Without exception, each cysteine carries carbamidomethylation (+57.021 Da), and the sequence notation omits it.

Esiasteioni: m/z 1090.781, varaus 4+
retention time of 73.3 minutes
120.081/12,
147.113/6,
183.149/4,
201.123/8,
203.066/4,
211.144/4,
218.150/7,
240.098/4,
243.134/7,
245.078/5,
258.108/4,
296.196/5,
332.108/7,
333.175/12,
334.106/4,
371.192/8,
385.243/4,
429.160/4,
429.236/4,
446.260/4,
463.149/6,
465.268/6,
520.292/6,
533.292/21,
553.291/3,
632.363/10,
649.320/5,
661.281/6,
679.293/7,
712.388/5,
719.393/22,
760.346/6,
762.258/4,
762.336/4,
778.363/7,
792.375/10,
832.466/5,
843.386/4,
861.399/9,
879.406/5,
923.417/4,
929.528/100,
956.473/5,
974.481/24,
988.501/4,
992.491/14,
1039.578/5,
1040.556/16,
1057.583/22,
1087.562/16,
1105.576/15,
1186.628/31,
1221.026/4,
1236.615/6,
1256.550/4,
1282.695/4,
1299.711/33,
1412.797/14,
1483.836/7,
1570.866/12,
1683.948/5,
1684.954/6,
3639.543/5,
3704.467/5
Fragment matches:
147.113: y1 +K
218.150: y2 +A
333.175: y3 +D
446.260: y4 +I
533.292: y5 +S
632.363: y6 +V
719.393: y7 +S
929.528: y9 +PI
465.268: y9(2+)
1057.583: y10 +Q
1186.628: y11 +E
1299.711: y12 +L
1412.797: y13 +I
1483.836: y14 +A
1570.866: y15 +S
1683.948: y16 +L
201.123: b2 +VT
429.236: b4 +ID
649.320: b6 +GY
778.363: b7 +E
879.406: b8 +T
992.491: b9 +L
1105.576: b10 +I
1236.615: b11 +M
1039.578: y10-18
1040.556: y10-17
520.292: y10-18(2+)
1282.695: y12-17
296.196: b3-18
760.346: b7-18
861.399: b8-18
974.481: b9-18
1087.562: b10-18
183.149: internal-PI-28
203.066: internal-SD
211.144: internal-PI
240.098: internal-EQ-18
243.134: internal-LE
245.078: internal-DE
258.108: internal-EQ
332.108: internal-SDE
334.106: internal-MSD
371.192: internal-LEQ
385.243: internal-LSAI
463.149: internal-MSDE
120.081: immonium F
1684.954: y16+i
Match: VTIDGYETLIMSDESTESETEQAFLSAILEQPISVSIDAK, probability 99%
Mods: none
Elemental formula: C189H303N43O72S
Calculated mass: 4359.1091 Da
Explained intensity: 87%
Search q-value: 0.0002
Measured neutral mass: 4359.095 Da

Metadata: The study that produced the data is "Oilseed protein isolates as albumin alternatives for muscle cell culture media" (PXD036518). Recorded for this sample: organism: Glycine max; material: soybean protein isolate; extract: alkaline extraction, acid precipitation, soluble at pH 7.2, ultrafiltration 3 kDa. Peptides were produced with trypsin as the protease. Peptides were fragmented with HCD and the spectra were recorded on Orbitrap Exploris 480.